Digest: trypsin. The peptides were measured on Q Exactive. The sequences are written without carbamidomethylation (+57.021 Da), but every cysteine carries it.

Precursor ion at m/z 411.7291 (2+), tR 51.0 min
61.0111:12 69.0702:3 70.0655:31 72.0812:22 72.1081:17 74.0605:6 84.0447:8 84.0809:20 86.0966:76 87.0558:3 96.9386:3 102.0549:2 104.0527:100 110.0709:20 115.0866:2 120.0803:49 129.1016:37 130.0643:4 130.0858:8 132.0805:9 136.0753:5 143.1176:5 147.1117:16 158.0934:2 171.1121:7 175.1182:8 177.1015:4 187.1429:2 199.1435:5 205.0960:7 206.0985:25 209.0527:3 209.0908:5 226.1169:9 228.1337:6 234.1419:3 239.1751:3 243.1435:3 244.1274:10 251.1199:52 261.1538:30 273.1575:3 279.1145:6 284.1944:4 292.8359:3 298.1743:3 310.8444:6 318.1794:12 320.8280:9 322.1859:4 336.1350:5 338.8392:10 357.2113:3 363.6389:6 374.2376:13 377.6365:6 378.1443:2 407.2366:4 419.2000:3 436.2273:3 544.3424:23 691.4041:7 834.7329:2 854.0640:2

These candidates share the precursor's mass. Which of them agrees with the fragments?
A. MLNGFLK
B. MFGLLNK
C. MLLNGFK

B (MFGLLNK). Matched ions (b and y): 2 for A, 7 for B and 2 for C.

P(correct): 99%
Marked peaks:
147.11 y1
261.15 y2
374.24 y3
544.34 y5
691.40 y6
279.11 b2
336.14 b3
129.10 y1-H2O
130.09 y1-NH3
243.14 y2-H2O
244.13 y2-NH3
357.21 y3-NH3
251.12 a2
143.12 int. GL-CO
171.11 int. GL
177.10 int. FG-CO
205.10 int. FG
228.13 int. LN
284.19 int. GLL
318.18 int. FGL
84.08 K-NH3 immonium
86.10 L/I immonium
87.06 N immonium
104.05 M immonium
120.08 F immonium